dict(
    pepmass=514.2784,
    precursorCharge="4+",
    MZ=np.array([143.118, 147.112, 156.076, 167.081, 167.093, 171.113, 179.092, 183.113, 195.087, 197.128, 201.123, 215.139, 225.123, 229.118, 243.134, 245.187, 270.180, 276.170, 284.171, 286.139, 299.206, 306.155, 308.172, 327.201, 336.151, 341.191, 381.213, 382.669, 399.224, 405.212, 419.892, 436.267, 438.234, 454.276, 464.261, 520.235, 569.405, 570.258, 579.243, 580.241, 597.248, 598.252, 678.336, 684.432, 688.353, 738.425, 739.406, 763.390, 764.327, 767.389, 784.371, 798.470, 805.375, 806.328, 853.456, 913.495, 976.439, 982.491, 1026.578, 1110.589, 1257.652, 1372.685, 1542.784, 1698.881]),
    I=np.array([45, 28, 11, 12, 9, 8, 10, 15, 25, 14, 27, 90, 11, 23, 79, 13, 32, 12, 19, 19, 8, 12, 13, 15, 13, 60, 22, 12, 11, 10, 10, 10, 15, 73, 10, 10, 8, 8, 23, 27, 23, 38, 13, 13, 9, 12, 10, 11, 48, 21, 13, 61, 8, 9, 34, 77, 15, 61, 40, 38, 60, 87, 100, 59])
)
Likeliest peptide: IELK(fo)GIDFKEDGNILGHK [leaning]; else (fo)-IELKGIDFKEDGNILGHK [doubtful]
Same sequence; the site is what is uncertain.
Organism: Aequorea victoria
Fragment ions for the first candidate:
- 143.12: int. GI-CO
- 147.11: y(1)
- 167.09: int. GH-CO
- 171.11: int. GI
- 195.09: int. GH
- 201.12: int. ID-CO
- 215.14: a(2)
- 225.12: b(2)-H2O
- 229.12: int. ID
- 243.13: b(2)
- 270.18: int. LK(fo)
- 276.17: int. FK
- 284.17: y(2)
- 286.14: int. GID
- 308.17: int. LGH
- 327.20: int. LK(fo)G
- 341.19: y(3)
- 399.22: b(7)++
- 405.21: int. FKE
- 419.89: y(11)+++
- 436.27: y(4)-H2O
- 454.28: y(4)
- 738.43: y(7)
- 763.39: y(14)-NH3++
- 853.46: y(8)
- 982.49: y(9)
- 1110.59: y(10)
- 1257.65: y(11)
- 1372.69: y(12)
- 1542.78: y(14)
- 1698.88: y(15)

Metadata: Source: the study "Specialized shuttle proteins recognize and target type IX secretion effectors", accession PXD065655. The sample was obtained from Flavobacterium johnsoniae. The sample: strain: CJ1827 (streptomycin-resistant derivative of ATCC 17061); material: cell lysate; medium: Casitone Yeast Extract (CYE); extract: anti-GFP co-immunoprecipitation after DSSO cross-linking. The protein sample was treated with trypsin for digestion. The peptides were measured on Q Exactive Plus. Charge deconvolution was applied to those fragments whose charge was readable.